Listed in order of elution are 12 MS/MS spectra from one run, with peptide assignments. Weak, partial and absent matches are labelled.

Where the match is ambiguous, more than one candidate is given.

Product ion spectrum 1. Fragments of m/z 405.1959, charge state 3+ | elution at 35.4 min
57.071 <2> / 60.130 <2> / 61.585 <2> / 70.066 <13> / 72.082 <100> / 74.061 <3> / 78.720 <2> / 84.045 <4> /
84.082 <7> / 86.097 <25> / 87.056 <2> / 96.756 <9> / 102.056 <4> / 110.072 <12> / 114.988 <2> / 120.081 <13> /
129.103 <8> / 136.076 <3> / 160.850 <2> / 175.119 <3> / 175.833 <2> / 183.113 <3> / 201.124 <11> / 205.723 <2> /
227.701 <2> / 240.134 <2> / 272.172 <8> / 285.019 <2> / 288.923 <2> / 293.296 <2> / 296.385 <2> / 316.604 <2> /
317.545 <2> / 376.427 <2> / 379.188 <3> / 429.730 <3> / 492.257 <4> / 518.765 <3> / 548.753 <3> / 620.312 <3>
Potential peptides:
1) VENNHQGYPR | 0.55
Peak annotations:
  70.066 imm(P)
  72.082 imm(V)
  84.045 imm(E-H2O)
  87.056 imm(N)
  102.056 imm(E)
  110.072 imm(H)
  136.076 imm(Y)
  175.119 y1
  201.124 a2
  272.172 y2
  379.188 y6^2
  492.257 y4
  548.753 y9-H2O^2
  620.312 y5

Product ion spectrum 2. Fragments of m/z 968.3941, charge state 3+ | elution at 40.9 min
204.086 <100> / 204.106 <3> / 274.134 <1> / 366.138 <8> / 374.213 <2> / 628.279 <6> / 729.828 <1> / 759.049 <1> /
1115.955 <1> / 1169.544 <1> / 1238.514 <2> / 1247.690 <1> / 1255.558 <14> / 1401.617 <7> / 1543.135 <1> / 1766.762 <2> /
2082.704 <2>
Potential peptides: none found

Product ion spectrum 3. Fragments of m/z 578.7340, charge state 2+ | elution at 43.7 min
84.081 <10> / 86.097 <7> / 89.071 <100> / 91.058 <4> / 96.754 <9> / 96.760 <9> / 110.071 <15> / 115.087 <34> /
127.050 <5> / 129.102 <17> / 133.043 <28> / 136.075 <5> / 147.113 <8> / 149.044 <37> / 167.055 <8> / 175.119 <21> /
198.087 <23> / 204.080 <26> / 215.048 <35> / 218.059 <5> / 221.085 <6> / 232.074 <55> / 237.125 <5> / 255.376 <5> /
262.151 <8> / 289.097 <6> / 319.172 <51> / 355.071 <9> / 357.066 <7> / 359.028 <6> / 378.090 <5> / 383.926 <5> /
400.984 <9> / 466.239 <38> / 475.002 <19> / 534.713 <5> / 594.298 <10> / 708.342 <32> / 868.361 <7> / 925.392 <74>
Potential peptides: unknown

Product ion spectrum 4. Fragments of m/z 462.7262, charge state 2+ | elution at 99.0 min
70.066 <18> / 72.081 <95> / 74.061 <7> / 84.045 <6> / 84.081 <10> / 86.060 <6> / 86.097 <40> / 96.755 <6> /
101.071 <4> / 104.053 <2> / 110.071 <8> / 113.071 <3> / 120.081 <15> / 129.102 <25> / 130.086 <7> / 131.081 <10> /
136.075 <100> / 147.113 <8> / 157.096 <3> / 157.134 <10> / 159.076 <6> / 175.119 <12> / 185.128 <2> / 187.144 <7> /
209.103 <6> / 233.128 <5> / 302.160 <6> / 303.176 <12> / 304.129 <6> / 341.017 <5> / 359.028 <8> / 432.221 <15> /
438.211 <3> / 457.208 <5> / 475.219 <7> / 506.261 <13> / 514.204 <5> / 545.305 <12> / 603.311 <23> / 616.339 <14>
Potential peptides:
1) GTYPPFDK | 0.75
Peak annotations:
  70.066 imm(P)
  74.061 imm(T)
  84.081 imm(K-NH3)
  120.081 imm(F)
  129.102 y1-H2O
  130.086 y1-NH3
  131.081 a2
  136.075 imm(Y)
  147.113 y1
  159.076 b2
  302.160 y5^2
  304.129 b3-H2O
  457.208 internal-PPFD
  506.261 y4
  603.311 y5
Probable co-eluting peptide: AHSSMVGVALEQR, charge 3, m/z 462.24; its peaks: y1 175.119, b2 209.103, y2 303.176, y3 432.221, b5 514.204, y4 545.305, y5 616.339

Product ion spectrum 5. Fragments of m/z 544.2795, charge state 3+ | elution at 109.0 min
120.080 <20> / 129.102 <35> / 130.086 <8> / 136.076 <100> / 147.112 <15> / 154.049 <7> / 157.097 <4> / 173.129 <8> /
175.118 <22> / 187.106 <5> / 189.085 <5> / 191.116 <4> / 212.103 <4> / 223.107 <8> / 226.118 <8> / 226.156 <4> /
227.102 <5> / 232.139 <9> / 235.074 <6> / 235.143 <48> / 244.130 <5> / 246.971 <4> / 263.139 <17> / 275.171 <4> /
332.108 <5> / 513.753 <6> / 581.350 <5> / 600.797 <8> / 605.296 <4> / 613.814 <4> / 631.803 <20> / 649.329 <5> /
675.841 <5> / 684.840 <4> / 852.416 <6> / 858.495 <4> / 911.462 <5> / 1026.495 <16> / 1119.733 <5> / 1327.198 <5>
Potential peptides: unassigned

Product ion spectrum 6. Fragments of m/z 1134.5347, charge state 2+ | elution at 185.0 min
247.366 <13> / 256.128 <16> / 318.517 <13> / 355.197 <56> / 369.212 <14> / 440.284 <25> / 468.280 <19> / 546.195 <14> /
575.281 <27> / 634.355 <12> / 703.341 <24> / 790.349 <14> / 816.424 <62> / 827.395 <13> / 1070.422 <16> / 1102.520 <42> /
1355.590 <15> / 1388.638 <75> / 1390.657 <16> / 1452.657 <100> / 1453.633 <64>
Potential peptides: no confident match

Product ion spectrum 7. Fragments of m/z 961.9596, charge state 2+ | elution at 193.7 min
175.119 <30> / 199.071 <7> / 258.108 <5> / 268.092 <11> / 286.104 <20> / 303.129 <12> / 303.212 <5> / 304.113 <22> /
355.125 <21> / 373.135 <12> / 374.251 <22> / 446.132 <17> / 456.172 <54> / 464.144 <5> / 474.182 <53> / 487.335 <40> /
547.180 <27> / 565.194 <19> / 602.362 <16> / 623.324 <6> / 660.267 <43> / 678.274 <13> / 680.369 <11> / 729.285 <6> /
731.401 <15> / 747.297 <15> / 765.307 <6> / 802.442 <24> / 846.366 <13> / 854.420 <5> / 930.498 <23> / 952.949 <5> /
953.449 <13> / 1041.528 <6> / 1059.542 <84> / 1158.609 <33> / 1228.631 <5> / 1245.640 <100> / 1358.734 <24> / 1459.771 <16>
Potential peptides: unknown

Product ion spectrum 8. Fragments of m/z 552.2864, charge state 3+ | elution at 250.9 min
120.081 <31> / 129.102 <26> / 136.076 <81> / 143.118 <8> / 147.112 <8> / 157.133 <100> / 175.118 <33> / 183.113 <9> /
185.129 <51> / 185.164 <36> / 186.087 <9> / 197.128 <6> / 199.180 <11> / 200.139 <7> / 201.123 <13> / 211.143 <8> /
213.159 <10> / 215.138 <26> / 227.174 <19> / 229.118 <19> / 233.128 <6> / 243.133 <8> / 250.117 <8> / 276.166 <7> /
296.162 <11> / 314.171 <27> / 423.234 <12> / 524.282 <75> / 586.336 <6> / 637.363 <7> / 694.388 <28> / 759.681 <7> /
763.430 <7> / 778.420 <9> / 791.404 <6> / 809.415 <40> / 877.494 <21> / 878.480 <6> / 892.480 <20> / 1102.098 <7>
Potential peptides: unassigned

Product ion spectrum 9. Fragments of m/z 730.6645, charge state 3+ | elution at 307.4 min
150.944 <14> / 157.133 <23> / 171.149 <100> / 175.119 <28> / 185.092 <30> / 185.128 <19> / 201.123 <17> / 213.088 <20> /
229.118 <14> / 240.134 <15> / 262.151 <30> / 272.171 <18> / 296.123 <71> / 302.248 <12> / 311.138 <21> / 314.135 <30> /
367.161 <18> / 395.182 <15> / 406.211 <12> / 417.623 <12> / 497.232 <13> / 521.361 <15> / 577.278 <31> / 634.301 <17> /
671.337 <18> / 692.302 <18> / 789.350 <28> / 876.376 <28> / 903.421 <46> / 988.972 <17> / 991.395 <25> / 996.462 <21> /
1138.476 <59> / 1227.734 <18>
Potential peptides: unassigned

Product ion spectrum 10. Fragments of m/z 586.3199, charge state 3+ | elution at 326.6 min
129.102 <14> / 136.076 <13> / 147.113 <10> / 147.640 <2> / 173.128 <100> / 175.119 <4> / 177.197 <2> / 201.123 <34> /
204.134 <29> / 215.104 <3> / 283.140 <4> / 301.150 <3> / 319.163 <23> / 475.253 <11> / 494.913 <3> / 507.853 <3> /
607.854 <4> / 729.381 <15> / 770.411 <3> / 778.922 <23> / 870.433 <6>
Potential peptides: no confident match

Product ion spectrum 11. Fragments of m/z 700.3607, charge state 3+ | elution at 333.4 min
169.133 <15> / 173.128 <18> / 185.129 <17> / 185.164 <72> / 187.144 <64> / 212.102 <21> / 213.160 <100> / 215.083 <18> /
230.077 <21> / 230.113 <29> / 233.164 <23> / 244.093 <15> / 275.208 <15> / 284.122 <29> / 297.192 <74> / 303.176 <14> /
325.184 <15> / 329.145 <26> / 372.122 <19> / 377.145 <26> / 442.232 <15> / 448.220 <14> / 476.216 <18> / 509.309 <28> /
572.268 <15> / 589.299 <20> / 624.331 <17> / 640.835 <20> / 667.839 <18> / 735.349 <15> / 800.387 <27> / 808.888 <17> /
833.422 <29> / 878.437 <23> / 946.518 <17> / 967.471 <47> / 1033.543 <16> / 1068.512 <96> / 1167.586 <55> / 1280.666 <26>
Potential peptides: no reliable match

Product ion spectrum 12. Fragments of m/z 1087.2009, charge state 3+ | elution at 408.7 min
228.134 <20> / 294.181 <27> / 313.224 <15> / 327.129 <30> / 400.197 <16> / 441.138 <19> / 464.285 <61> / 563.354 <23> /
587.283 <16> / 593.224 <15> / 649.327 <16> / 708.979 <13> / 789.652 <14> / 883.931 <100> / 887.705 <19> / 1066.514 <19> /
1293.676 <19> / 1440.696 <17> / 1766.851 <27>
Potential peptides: not identified

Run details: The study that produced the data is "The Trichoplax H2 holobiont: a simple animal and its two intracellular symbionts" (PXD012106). The sample was sourced from Trichoplax sp. H2. Conditions of this sample: material: whole animals. Enzyme: trypsin. The peptide ions were fragmented by HCD; the mass spectrometer was Q Exactive.